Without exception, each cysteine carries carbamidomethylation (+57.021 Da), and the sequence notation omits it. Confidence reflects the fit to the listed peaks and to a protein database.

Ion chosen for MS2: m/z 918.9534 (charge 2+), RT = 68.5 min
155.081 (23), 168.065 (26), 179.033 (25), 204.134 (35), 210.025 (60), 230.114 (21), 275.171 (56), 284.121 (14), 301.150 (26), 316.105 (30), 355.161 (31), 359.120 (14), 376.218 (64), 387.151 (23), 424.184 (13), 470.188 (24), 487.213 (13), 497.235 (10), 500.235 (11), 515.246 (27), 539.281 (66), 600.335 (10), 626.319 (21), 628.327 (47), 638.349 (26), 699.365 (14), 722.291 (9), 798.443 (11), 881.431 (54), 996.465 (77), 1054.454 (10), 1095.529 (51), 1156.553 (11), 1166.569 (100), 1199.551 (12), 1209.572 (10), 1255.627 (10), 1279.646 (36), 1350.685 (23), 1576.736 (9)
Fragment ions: 204.134 [y2], 230.114 [int. TAG], 275.171 [y3], 284.121 [b2-NH3], 301.150 [b2], 355.161 [b3-NH3], 359.120 [int. DGGE], 376.218 [y4], 387.151 [int. EADA], 470.188 [b4-NH3], 487.213 [b4], 539.281 [y5], 638.349 [y6], 881.431 [y9], 996.465 [y10], 1095.529 [y11], 1166.569 [y12], 1199.551 [b12], 1279.646 [y13], 1350.685 [y14]
Proposed sequence: [Carbamyl]-KEADAIAVDGGEVYTAGK (confidence 0.85); or none of these (confidence 0.15)
Precursor mass error: +1.2 ppm | Share of listed intensity explained: 66% | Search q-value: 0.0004 | Precursor neutral mass: 1835.892 Da | Residues whose order the peaks leave open: K1-E2, A3-D4, G10-E12, G17-K18

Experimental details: Taxonomy: Salmo salar. Conditions of this sample: material: blood plasma. Enzymatic digestion was performed using trypsin. MS used: Q Exactive.